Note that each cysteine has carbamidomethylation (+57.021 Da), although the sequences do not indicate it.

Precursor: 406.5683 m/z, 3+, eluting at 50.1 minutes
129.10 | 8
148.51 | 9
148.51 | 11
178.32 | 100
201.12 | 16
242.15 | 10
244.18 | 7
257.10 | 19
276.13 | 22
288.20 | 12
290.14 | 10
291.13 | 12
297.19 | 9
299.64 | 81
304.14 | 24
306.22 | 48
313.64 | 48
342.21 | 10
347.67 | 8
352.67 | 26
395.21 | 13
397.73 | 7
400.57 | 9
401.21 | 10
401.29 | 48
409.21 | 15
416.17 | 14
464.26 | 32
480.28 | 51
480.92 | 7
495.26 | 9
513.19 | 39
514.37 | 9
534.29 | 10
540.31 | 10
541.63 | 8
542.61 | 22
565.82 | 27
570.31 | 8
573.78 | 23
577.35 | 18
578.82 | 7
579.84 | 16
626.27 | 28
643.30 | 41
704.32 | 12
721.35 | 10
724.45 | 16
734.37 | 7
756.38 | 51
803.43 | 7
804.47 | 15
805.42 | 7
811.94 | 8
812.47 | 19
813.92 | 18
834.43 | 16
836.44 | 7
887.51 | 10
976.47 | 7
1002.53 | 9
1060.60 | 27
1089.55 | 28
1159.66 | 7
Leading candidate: AKDYEPLLIR
Conf.: good, 85%
Also possible: AKDYEPLIIR - speculative, 10%
Calculated monoisotopic mass: 1216.6816 Da; Explained intensity: 26%; Backbone bonds with an ion: 9 of 9; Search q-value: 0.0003
Annotation under the best match: 288.20 (y(2)); 401.29 (y(3)); 514.37 (y(4)); 306.22 (y(5)^2); 724.45 (z(6)); 887.51 (z(7)); 1002.53 (z(8)); 565.82 (z(9)^2); 304.14 (b(5)^2); 704.32 (b(6)); 352.67 (b(6)^2); 409.21 (b(7)^2); 495.26 (c(4)); 721.35 (c(6)); 834.43 (c(7)); 1060.60 (c(9)); 400.57 (precursor-H2O^3)

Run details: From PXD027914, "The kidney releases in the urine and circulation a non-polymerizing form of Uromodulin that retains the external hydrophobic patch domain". Recorded for this sample: organism: Homo sapiens; method: Orbitrap Fusion Lumos, trypsin digest, EThcD. Enzyme: trypsin. Fragmentation was done with EThcD.